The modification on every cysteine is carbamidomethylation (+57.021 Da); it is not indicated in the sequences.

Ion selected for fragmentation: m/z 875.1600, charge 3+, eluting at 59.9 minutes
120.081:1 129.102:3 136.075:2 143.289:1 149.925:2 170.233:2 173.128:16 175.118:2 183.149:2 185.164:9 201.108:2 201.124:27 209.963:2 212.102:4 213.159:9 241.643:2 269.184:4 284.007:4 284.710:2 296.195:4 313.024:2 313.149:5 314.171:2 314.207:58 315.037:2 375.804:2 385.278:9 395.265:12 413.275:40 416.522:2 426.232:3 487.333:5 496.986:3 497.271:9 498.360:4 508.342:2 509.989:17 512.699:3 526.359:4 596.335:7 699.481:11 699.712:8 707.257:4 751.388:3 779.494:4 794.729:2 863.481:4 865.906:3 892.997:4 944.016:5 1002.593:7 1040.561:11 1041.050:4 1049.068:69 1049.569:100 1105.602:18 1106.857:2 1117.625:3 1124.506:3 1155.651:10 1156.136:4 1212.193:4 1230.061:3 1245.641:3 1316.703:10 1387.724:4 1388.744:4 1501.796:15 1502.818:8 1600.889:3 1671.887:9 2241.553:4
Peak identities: a2 173.128 | y1 175.118 | int. LV-CO 185.164 | b2 201.124 | int. LV 213.159 | b3-H2O 296.195 | b3 314.207 | a4 385.278 | b4-H2O 395.265 | b4 413.275 | y4 487.333 | b5-H2O 508.342 | b5 526.359 | y6 699.481 | y14 2+ 751.388 | y17 2+ 892.997 | y9 1002.593 | y20-H2O 2+ 1040.561 | y20-NH3 2+ 1041.050 | y20 2+ 1049.569 | y10 1117.625 | y22 2+ 1155.651 | y23 2+ 1212.193 | y12 1316.703 | y14 1501.796 | y15 1600.889 | y16 1671.887
Call: SLLVIPN[Deamidated]TLAVNAAQDSTDLVAKLR
Match probability: 70%
Close rivals: SLLVIPNTLAVNAAQDSTDLVAKLR at M+1, probability 25%
Protein: T-complex protein 1 subunit alpha (TCP1, P17987)

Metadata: The biological source of the sample is Homo sapiens. enzyme=trypsin. Fragmentation was done with HCD.